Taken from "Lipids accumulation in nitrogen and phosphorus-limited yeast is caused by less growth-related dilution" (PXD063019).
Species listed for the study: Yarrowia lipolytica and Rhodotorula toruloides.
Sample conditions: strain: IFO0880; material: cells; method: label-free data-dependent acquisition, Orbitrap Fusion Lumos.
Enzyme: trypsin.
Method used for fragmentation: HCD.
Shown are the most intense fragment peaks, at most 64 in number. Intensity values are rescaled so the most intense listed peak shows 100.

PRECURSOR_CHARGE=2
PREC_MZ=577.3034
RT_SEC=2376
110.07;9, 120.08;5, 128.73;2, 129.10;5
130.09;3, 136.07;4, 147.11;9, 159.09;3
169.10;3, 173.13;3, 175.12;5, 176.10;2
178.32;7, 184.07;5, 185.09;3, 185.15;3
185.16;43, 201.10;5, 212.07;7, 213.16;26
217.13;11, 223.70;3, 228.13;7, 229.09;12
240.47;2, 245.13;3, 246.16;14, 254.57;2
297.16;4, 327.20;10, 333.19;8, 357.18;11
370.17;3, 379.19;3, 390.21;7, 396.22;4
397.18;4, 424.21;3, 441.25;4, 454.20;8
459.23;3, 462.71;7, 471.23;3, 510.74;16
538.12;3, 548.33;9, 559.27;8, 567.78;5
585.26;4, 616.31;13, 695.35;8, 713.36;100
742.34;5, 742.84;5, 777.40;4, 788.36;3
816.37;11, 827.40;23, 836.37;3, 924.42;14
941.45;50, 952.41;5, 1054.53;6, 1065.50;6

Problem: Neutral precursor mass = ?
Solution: The value is 1152.592 Da, the product of (m/z − 1.00728) and 2.

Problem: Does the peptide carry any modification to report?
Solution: The answer is no.

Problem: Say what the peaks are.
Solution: y1 +K = 147.11 | y2 +W = 333.19 | y3 +G = 390.21 | y5 +PE = 616.31 | y6 +P = 713.36 | y6++ = 357.18 | y7 +N = 827.40 | y8 +N = 941.45 | y8++ = 471.23 | y9 +L = 1054.53 | b2 +VL = 213.16 | b3 +N = 327.20 | b4 +N = 441.25 | y1-H2O = 129.10 | y1-NH3 = 130.09 | y6-H2O = 695.35 | y8-NH3 = 924.42 | y8-NH3++ = 462.71 | a2 = 185.16 | NN-CO internal = 201.10 | LN internal = 228.13 | NN internal = 229.09 | immonium W = 159.09

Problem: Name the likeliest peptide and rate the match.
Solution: VLNNPPEGWK - 99%

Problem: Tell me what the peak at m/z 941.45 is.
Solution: It is y8 at m/z 941.45: the last 8 residues (NNPPEGWK), charge 1+.

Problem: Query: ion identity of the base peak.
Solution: The peak at m/z 713.36 belongs to y6, i.e. the last 6 residues (PPEGWK), charge 1+.

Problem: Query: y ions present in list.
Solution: y1, y2, y3, y5, y6, y7, y8 and y9.